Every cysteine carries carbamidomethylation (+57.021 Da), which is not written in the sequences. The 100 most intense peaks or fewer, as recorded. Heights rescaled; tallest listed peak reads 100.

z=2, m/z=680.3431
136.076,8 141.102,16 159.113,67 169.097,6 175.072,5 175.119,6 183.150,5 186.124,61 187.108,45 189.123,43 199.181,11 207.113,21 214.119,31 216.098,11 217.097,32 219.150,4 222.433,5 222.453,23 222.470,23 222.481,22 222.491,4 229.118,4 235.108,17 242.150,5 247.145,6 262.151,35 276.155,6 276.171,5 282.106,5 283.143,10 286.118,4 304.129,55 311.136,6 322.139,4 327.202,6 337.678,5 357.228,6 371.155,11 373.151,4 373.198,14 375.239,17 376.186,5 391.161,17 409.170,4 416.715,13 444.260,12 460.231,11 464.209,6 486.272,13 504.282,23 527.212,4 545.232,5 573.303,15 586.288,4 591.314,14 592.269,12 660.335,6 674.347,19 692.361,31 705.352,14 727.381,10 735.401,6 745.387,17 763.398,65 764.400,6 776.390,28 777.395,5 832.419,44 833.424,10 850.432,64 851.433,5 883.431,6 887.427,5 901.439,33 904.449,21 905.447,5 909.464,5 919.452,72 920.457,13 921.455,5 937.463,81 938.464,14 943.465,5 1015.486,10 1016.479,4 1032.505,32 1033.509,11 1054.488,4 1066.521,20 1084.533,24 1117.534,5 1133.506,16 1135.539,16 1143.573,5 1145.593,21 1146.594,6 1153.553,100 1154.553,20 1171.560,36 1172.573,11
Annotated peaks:
189.123: y2
276.155: y3
276.171: b2
375.239: b3
504.282: b4
591.314: b5
692.361: b6
763.398: b7
850.432: b8
937.463: b9
1084.533: b10
1171.560: b11
586.288: b11^2
357.228: b3-H2O
486.272: b4-H2O
573.303: b5-H2O
674.347: b6-H2O
337.678: b6-H2O^2
745.387: b7-H2O
373.198: b7-H2O^2
832.419: b8-H2O
416.715: b8-H2O^2
919.452: b9-H2O
460.231: b9-H2O^2
1066.521: b10-H2O
1153.553: b11-H2O
735.401: a7
909.464: a9
1143.573: a11
159.113: int. SV-CO
169.097: int. SV-H2O
175.072: int. SS
187.108: int. SV
207.113: int. SF-CO
217.097: int. SF-H2O
219.150: int. FV-CO
229.118: int. VE
235.108: int. SF
247.145: int. FV
304.129: int. SSF-H2O
322.139: int. SSF
376.186: int. FVE
409.170: int. SSFS
764.400: b7 iso1
833.424: b8-H2O iso1
851.433: b8 iso1
920.457: b9-H2O iso1
921.455: b9-H2O iso2
938.464: b9 iso1
1154.553: b11-H2O iso1
1172.573: b11 iso1
Candidate: KFVESTASSFSVA
Reliability: 0.98
Not ruled out: -
Chemical formula: C61H94N14O21
Intensity explained: 64%
Backbone bonds with an ion: 10 of 12
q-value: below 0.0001
Organism: Cajanus cajan
Precursor neutral mass: 1358.672 Da
Residues the ladder does not order: K1-F2, V12-A13

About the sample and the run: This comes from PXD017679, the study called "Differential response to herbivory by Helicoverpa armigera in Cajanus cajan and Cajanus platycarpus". Sample origin: Cajanus cajan. Peptides were generated by digestion with trypsin. For these measurements the instrument was Q Exactive HF.